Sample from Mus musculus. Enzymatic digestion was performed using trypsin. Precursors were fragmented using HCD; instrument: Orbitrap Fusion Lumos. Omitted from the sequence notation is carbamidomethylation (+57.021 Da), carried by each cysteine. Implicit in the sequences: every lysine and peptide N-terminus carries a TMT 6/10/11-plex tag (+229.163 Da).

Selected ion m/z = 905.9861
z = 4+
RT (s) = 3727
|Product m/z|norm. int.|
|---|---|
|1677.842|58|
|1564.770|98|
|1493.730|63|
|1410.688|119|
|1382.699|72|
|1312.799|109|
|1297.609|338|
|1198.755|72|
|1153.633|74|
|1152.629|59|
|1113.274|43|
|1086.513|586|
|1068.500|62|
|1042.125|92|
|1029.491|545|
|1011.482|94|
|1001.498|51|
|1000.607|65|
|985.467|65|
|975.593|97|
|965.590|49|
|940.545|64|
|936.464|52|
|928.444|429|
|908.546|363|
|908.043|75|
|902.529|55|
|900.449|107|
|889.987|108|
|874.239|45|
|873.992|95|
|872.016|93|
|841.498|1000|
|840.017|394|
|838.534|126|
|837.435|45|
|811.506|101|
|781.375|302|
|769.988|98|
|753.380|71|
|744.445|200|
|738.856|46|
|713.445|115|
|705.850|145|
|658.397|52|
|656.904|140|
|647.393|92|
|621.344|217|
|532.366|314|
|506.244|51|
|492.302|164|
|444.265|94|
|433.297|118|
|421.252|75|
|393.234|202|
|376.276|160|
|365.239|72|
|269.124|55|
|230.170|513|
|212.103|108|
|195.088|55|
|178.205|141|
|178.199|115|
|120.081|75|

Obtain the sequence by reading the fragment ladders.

For the precursor at m/z 905.9861 in charge state 4+, the neutral mass is 3619.915 Da.

The y series goes from the C-terminus, and its starting value is water plus a proton (19.018):
y1 376.276: +357.258 = K(+229.16)
y2 433.297: +57.021 = G
y3 532.366: +99.069 = V
y4 647.393: +115.027 = D
y5 744.445: +97.052 = P
y6 841.498: +97.053 = P
y7 1198.755: +357.257 = K(+229.16)
y8 1312.799: +114.044 = N
Intact peptide (MH+) less the final y ion: 2308.12 = a gap, left open

b series (read from the N-terminus; start 1.007, a proton):
b1 393.234: +392.227 = Y with the terminal +229.16
b2 492.302: +99.068 = V
b3 621.344: +129.042 = E
b4 781.375: +160.031 = C(+57.02)
b5 928.444: +147.069 = F
b6 1029.491: +101.047 = T
b7 1086.513: +57.022 = G
b9 1297.609: +211.096 = a mass that would fit N + P
b10 1410.688: +113.079 = L/I

Joining the ladders at b 1410.688 and y 1312.799: 898.44 = a gap, left open

Putting the steps together: YVECFTG[211.096]L[898.44]NKPPDVGK. This is not a full sequence. L stands for leucine or isoleucine, which have the same mass.

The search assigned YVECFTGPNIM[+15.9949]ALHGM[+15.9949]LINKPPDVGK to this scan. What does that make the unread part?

211.096 Da is PN, whose residues add up to 211.096.
898.44 Da is M[+15.9949]ALHGM[+15.9949]LI, whose residues add up to 898.440.
The peptide's calculated mass is 3619.917 Da.

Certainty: high
Interpreted peaks:
- imm F, 120.081
- int(HG), 195.088
- int(PN), 212.103
- intact tag, 230.170
- int(GPN), 269.124
- a1, 365.239
- y1, 376.276
- b1, 393.234
- y6^2, 421.252
- y2, 433.297
- b2, 492.302
- y3, 532.366
- b3, 621.344
- y4, 647.393
- y8^2, 656.904
- y9^2, 713.445
- y5, 744.445
- a4, 753.380
- y10^2, 769.988
- b4, 781.375
- y12-CH4SO^2, 840.017
- y6, 841.498
- y12^2, 872.016
- prec-CH4SO^4, 889.987
- a5, 900.449
- y13-CH4SO^2, 908.546
- b5, 928.444
- y13^2, 940.545
- a6, 1001.498
- b6-H2O, 1011.482
- b6, 1029.491
- b7-H2O, 1068.500
- b7, 1086.513
- y7, 1198.755
- b9, 1297.609
- y8, 1312.799
- a10, 1382.699
- b10, 1410.688
- b11-CH4SO, 1493.730
- b12-CH4SO, 1564.770
- b13-CH4SO, 1677.842